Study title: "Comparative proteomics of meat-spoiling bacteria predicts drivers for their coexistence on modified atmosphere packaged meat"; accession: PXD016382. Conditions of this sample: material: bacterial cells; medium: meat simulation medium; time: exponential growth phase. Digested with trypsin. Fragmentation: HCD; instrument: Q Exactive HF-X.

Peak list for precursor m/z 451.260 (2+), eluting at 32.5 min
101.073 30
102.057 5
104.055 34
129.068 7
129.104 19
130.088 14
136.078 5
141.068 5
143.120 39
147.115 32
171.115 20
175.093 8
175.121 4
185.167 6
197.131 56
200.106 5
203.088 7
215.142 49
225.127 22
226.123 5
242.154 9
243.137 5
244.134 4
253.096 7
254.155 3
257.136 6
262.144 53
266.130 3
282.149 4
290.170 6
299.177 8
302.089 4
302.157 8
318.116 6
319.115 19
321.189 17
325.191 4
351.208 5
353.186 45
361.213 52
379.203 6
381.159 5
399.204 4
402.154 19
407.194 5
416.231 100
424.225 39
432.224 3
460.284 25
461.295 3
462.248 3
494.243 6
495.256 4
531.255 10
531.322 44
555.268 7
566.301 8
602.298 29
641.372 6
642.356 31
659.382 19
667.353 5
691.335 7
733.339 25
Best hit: ELQAVVDK
Reliability: firm
Not ruled out: none
PTMs: none
Theoretical neutral mass: 900.4916 Da
Share of listed intensity explained: 56%
Cleavages seen: 6 of 7
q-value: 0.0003
From protein: Chaperone protein ClpB (clpB, A0A2X0QM83)
Residues: 134-141
Residues whose order the peaks leave open: E1-L2
Peaks accounted for: y2+ = 262.144, y3+ = 361.213, a2+ = 215.142, b3-H2O+ = 353.186, y5+ = 531.322, b4-H2O+ = 424.225, internal-AV-CO = 143.120, y1+ = 147.115, y6-NH3+ = 642.356, immonium Q = 101.073, y4+ = 460.284, b2-H2O+ = 225.127, internal-AV = 171.115, y6+ = 659.382, y1-H2O+ = 129.104, y6-H2O++ = 321.189, y1-NH3+ = 130.088, internal-LQ = 242.154, internal-QAV = 299.177, y6-H2O+ = 641.372, b2+ = 243.137, internal-QA = 200.106, a1+ = 102.057, y2-H2O+ = 244.134